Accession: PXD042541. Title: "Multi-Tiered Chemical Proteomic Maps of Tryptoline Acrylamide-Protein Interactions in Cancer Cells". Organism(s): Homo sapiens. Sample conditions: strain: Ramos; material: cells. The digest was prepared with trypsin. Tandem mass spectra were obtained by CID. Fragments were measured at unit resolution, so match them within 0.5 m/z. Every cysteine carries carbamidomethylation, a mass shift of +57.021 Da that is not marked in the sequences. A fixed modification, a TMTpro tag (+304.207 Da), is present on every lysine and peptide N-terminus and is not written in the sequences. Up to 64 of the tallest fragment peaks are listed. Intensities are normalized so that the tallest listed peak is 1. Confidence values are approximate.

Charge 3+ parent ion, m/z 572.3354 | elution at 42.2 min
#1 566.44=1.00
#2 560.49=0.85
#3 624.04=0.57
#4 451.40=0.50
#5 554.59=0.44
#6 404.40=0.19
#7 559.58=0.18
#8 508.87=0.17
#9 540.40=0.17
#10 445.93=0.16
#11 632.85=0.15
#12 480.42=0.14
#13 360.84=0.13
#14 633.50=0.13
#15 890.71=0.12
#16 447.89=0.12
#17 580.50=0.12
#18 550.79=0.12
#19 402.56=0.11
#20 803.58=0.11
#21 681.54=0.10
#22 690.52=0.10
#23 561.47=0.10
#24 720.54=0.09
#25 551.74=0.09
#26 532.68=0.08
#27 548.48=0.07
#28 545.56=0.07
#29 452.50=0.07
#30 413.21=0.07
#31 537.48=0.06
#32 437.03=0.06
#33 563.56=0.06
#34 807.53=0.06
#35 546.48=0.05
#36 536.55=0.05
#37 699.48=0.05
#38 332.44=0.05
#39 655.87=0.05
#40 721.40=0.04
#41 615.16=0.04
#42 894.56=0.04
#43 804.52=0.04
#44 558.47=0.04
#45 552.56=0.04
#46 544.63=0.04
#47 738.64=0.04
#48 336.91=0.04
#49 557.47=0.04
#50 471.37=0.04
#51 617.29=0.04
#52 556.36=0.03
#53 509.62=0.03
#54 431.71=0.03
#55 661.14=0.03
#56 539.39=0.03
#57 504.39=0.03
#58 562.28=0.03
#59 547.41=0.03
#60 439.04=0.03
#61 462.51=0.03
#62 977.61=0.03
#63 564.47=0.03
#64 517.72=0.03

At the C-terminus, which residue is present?
Lysine, K.

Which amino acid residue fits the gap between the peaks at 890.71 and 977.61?
A residue mass of 87.03, that of serine (S), matches the observed gap of 86.90.

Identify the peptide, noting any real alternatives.
NLTGLSSGTEK
Confidence: very high, 99%

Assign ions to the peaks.
ion	m/z
y1	451.40
y2	580.50
y3	681.54
y4	738.64
b3	633.50
b4	690.52
b5	803.58
b5^2+	402.56
b6	890.71
b6^2+	445.93
b7	977.61
b10^2+	632.85
y4-H2O	720.54
y5-H2O^2+	404.40
y6-H2O^2+	447.89
b7-H2O^2+	480.42
b8-H2O^2+	508.87
b9-H2O^2+	559.58
b10-H2O^2+	624.04
precursor-H2O^3+	566.44
y1 iso1	452.50
y4-H2O iso1	721.40
b5 iso1	804.52

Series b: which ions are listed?
b3, b4, b5, b6, b7 and b10.

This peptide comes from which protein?
DNA-directed RNA polymerase II subunit GRINL1A (POLR2M, P0CAP2), residues 217 to 227.